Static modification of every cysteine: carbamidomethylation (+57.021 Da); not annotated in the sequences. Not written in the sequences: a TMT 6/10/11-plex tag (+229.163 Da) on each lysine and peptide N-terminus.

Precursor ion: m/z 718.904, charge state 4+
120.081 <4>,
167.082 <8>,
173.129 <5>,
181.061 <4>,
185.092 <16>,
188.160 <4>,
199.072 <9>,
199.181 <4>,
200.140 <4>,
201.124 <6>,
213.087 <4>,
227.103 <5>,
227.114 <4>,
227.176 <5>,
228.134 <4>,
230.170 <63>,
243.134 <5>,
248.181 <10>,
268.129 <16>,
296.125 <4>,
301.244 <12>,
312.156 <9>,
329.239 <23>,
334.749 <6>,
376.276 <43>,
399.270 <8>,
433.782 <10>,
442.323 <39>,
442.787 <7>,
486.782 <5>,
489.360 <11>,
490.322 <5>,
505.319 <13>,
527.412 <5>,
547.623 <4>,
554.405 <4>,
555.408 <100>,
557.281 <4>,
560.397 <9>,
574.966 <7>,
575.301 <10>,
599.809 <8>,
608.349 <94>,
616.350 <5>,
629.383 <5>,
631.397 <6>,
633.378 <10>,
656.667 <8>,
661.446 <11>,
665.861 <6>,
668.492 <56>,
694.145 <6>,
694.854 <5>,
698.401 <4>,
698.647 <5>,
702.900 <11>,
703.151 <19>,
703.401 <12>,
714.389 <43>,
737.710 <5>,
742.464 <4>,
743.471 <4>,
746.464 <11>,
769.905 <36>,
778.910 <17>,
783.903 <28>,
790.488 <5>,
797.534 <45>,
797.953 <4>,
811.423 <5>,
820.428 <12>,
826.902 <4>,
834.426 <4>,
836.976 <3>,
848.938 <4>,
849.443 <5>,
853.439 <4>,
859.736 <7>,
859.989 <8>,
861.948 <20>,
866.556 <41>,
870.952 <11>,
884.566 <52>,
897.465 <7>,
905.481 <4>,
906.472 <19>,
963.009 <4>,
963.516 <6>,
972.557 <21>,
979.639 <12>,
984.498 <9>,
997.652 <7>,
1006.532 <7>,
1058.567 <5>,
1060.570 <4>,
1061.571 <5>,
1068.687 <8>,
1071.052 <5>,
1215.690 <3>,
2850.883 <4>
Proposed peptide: VLLIESLATM(+15.99)EPDSRPELQEK [very likely]
PTMs: oxidation on M10 | Intensity explained: 67% | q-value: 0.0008 | Protein's organism: Homo sapiens | Measured neutral mass: 2871.587 Da | Order taken from the database: T9-M10, S14-R15, P16-E17
Fragment annotation: 173.13 = internal-SL-CO, 185.09 = internal-PD-CO, 199.18 = internal-LL-CO, 201.12 = internal-SL, 213.09 = internal-PD, 227.10 = internal-EP, 227.18 = internal-LL, 230.17 = cleaved tag, 243.13 = internal-IE, 301.24 = a1, 329.24 = b1, 376.28 = y1, 442.32 = b2, 486.78 = y6^2, 505.32 = y2, 527.41 = a3, 555.41 = b3, 608.35 = y8^2, 616.35 = y3-NH3, 633.38 = y3, 665.86 = y9^2, 668.49 = b4, 702.90 = p-CH4SO^4, 703.15 = p-CH4SO^4+i, 703.40 = p-CH4SO^4+2i, 714.39 = y10^2, 746.46 = y4, 769.91 = y11-H2O^2, 778.91 = y11^2, 797.53 = b5, 866.56 = b6-H2O, 884.57 = b6, 972.56 = y6, 979.64 = b7-H2O, 997.65 = b7, 1068.69 = b8, 1215.69 = y8

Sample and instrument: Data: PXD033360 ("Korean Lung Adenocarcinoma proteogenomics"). Material from Homo sapiens was analysed. The sample: material: lung tissue; clinical group: never-smoker lung adenocarcinoma without EGFR or ALK alteration; extract: tryptic peptides, high-pH reversed-phase fraction, global proteome; fraction: 12. Digestion protease: trypsin. Spectra were recorded on Q Exactive using HCD fragmentation.